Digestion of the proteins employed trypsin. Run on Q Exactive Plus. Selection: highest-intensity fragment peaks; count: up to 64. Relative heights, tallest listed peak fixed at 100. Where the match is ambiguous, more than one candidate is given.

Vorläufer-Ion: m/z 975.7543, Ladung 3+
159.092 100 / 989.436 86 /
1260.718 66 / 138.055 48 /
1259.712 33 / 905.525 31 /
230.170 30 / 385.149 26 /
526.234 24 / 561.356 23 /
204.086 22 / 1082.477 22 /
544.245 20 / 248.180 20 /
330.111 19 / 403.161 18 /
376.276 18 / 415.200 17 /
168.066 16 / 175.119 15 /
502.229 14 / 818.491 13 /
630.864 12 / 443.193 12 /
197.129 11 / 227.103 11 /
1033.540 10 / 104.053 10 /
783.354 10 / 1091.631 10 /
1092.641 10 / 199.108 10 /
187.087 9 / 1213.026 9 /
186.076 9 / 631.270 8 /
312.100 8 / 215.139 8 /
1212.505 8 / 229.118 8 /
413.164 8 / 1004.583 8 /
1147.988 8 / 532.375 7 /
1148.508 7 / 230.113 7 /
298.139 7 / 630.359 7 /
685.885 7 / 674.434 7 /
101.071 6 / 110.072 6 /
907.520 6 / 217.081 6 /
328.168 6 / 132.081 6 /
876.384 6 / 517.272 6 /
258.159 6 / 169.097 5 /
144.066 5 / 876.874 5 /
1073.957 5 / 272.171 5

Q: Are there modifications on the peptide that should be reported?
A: Yes, the peptide has carbamidomethylation on C13 and a TMT 6/10/11-plex tag on K20.

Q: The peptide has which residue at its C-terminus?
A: R, arginine.

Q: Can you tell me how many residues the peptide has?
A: 21 residues.

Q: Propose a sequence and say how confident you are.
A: DTWVEMWPEADEC(cam)QDEENEK(tmt)R
Confidence in the match: confident

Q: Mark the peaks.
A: 101.071 (imm Q) | 104.053 (imm M) | 159.092 (imm W) | 175.119 (y1) | 217.081 (b2) | 230.170 (tag ion) | 298.139 (internal PEA) | 385.149 (b3-H2O) | 403.161 (b3) | 413.164 (internal PEAD) | 502.229 (b4) | 517.272 (y6^2) | 532.375 (y2) | 631.270 (b5) | 783.354 (y10^2) | 876.384 (y12^2) | 989.436 (y14^2) | 1033.540 (y6) | 1073.957 (y15-NH3^2) | 1082.477 (y15^2) | 1147.988 (y16^2) | 1212.505 (y17^2)

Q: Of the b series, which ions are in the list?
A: b2, b3, b4 and b5.

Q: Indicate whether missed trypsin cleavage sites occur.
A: Total missed: 1 (after K20).